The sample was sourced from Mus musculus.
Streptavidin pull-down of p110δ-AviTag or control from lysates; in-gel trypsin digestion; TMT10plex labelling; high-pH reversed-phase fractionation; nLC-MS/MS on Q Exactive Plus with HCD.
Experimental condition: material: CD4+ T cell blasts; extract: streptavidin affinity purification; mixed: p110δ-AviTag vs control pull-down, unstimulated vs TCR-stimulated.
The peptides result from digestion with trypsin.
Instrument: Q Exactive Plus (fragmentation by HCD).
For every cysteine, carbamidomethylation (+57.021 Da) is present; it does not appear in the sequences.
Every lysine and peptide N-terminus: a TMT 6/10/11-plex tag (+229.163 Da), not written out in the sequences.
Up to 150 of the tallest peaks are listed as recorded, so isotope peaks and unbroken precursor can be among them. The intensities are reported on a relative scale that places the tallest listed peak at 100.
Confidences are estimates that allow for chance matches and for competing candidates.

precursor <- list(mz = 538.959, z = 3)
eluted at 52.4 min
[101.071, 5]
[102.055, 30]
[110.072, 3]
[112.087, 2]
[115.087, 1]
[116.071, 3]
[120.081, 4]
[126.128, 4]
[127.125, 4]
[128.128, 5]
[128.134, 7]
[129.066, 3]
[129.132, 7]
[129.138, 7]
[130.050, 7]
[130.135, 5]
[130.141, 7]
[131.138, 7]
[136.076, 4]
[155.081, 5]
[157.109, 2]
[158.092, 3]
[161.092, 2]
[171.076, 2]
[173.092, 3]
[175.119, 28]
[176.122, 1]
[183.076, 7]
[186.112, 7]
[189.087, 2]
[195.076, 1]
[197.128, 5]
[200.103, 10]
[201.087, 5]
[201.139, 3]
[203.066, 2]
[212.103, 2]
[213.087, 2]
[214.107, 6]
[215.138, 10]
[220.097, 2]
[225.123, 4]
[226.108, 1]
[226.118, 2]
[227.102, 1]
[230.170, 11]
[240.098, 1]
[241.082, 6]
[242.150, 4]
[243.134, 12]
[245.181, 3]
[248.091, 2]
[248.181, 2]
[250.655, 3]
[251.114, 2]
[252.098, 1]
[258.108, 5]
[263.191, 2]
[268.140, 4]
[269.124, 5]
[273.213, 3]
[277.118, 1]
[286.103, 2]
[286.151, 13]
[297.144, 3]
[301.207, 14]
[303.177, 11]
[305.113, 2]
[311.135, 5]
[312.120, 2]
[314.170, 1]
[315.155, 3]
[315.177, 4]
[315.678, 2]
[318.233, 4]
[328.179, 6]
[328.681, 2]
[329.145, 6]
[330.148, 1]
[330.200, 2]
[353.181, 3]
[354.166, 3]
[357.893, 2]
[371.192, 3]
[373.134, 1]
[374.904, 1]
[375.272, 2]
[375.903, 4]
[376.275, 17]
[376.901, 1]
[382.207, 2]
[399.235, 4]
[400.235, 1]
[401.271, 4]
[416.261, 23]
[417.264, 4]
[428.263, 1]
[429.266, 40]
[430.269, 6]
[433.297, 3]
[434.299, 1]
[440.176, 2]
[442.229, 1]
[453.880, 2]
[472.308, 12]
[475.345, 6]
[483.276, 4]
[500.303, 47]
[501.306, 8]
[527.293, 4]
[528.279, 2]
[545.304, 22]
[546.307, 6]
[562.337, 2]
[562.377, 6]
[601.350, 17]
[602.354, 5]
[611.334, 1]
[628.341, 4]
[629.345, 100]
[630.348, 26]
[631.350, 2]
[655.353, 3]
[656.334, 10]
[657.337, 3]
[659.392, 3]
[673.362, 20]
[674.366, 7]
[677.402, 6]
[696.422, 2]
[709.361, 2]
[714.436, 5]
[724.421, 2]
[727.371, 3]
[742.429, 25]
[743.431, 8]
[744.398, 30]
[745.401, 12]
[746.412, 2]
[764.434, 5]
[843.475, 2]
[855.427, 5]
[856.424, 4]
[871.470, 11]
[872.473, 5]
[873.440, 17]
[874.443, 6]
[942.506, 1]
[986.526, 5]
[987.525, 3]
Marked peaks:
- y1 +R, 175.119
- y2 +Q, 303.177
- y3 +L, 416.261
- y4 +E, 545.304
- y5 +Q, 673.362
- y6 +A, 744.398
- y7 +E, 873.440
- y8 +L, 986.526
- b1 +A, 301.207
- b2 +Q, 429.266
- b3 +A, 500.303
- b4 +E, 629.345
- b5 +L, 742.429
- b6 +E, 871.470
- b7 +A, 942.506
- y1-H2O, 157.109
- y1-NH3, 158.092
- y2-NH3, 286.151
- y3-NH3, 399.235
- y4-H2O, 527.293
- y4-NH3, 528.279
- y5-H2O, 655.353
- y5-NH3, 656.334
- y5-H2O++, 328.179
- y6-NH3, 727.371
- y7-H2O, 855.427
- b3-NH3, 483.276
- b4-H2O, 611.334
- b5-H2O, 724.421
- a1, 273.213
- a2, 401.271
- a3, 472.308
- a4, 601.350
- a5, 714.436
- a6, 843.475
- int AE-CO, 173.092
- int AE-H2O, 183.076
- int QA, 200.103
- int AE, 201.087
- int EL-CO, 215.138
- int EL-H2O, 225.123
- int QE-H2O, 240.098
- int LQ, 242.150
- int EL, 243.134
- int QE, 258.108
- int QAE-H2O, 311.135
- int AEL, 314.170
- int QAE, 329.145
- int QEL-H2O, 353.181
- int QEL, 371.192
- int QAEL, 442.229
- immonium Q, 101.071
- immonium E, 102.055
- immonium R-NH3, 112.087
- tag ion, 230.170
- reporter ion, 126.128
- reporter ion, 127.125
- reporter ion, 128.128
- reporter ion, 128.134
- reporter ion, 129.132
- reporter ion, 129.138
- reporter ion, 130.135
- reporter ion, 130.141
- reporter ion, 131.138
- y1 iso1, 176.122
- y5-H2O++ iso1, 328.681
- int QAE iso1, 330.148
- y3-NH3 iso1, 400.235
- y3 iso1, 417.264
- b2 iso1, 430.269
- b3 iso1, 501.306
- y4 iso1, 546.307
- a4 iso1, 602.354
- b4 iso1, 630.348
- b4 iso2, 631.350
- y5-NH3 iso1, 657.337
- y5 iso1, 674.366
- b5 iso1, 743.431
- y6 iso1, 745.401
- y7-H2O iso1, 856.424
- b6 iso1, 872.473
- y7 iso1, 874.443
- y8 iso1, 987.525
Interpretation: AQAELEAQELQR, 0.99
Molecular formula: C65[13C]4H116N19[15N]O24 | Bonds covered: 11 of 11 | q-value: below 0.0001 | From protein: Plectin (Plec, Q9QXS1) | Precursor neutral mass: 1613.855 Da | Stretches of unproven order: none